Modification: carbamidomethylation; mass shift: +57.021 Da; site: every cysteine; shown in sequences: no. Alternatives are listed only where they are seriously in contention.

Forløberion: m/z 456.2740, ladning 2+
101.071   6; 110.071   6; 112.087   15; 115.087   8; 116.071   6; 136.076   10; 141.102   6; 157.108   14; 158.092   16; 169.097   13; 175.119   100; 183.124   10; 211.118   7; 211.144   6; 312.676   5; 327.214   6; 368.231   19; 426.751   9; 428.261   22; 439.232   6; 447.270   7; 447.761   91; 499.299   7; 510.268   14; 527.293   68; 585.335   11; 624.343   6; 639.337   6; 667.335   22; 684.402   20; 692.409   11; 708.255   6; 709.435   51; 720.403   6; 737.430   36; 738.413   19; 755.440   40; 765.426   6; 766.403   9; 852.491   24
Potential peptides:
#1 RAVEAPLR (99%)
Calculated monoisotopic mass: 910.5348 Da
Mass error: -1.5 ppm
Bond coverage: 6 of 7
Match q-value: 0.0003
Precursor neutral mass: 910.533 Da
Stretches of unproven order: E4-A5
Interpreted peaks:
mz,ion
112.087,Imm-R-NH3
141.102,internal AP-CO
157.108,y1-H2O
158.092,y1-NH3
169.097,internal AP
175.119,y1
211.118,b2-NH3
211.144,internal PL
312.676,b6 2+
327.214,b3
368.231,y3-NH3
439.232,b4-NH3
447.270,precursor-H2O 2+
447.761,precursor-NH3 2+
499.299,a5
510.268,b5-NH3
527.293,b5
585.335,y5
624.343,b6
684.402,y6
709.435,a7
720.403,b7-NH3
737.430,b7
738.413,y7-NH3
755.440,y7

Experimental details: Protease for the digest: trypsin.